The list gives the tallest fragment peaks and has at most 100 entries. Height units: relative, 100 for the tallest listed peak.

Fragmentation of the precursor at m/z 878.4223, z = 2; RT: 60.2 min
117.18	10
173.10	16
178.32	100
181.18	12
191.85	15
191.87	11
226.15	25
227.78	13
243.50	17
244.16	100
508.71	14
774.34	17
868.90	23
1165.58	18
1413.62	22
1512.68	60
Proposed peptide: SMGAMIDVHDNELVPK
Reliability: 0.60
Measured neutral mass: 1754.830 Da
What each peak is: 244.16: y2, 1512.68: b14, 226.15: y2-H2O, 1413.62: b13, 1165.58: y10

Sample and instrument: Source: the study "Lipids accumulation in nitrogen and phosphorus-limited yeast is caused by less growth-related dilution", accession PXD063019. Species in the dataset: Yarrowia lipolytica and Rhodotorula toruloides. Sample conditions: strain: IFO0880; material: cells; method: label-free data-dependent acquisition, Orbitrap Fusion Lumos. Digested with trypsin. Fragmentation by HCD.